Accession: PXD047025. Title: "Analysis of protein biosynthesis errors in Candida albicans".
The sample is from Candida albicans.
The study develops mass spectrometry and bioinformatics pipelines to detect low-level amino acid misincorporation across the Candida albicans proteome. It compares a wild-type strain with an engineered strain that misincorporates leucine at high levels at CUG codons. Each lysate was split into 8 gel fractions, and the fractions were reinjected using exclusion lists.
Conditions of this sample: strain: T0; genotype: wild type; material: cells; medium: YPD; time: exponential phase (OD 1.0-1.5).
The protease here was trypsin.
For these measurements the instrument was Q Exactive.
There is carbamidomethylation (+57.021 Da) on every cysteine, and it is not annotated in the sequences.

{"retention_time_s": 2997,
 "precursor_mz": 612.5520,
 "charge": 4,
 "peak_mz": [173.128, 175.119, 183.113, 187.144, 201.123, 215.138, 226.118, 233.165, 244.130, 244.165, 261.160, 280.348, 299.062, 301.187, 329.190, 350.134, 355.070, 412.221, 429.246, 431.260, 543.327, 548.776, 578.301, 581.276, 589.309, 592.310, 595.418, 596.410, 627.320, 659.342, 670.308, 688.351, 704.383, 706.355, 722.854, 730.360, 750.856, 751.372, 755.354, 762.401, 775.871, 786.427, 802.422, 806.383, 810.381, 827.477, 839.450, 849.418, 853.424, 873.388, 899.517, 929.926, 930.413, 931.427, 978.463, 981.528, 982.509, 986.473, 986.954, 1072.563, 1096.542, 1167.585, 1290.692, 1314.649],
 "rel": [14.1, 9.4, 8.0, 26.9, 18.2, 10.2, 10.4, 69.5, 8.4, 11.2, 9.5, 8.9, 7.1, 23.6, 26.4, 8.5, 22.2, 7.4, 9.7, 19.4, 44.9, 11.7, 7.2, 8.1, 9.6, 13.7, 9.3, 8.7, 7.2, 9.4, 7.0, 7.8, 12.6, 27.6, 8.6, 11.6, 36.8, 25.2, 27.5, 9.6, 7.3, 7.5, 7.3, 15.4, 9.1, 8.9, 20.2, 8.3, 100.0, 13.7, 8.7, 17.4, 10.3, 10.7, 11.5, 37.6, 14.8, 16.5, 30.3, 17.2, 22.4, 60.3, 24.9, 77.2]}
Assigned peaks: 173.128 -> int IS-28, 183.113 -> int IS-18, 201.123 -> int IS, 233.165 -> a2, 244.130 -> int DK, 244.165 -> y2, 261.160 -> b2, 301.187 -> y3, 412.221 -> y4-17, 429.246 -> y4, 548.776 -> y9^2, 592.310 -> y5, 706.355 -> y6, 750.856 -> y13^2, 806.383 -> y14-18^2, 853.424 -> y7, 929.926 -> y16^2, 981.528 -> y8, 986.473 -> y17^2, 1096.542 -> y9, 1167.585 -> y10, 1314.649 -> y11
Best candidate: FISKIDNEGEFADKFNYQGPK
Confidence: firm
Modifications: none; Molecular formula: C112H163N27O35; Error: -0.7 ppm; Share of listed intensity explained: 52%; Backbone bonds with an ion: 14 of 20; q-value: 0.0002; Taxon: Candida albicans; Observed mass: 2446.179 Da; Stretches of unproven order: F1-I2, S3-K4, D6-E8, G9-E10, P20-K21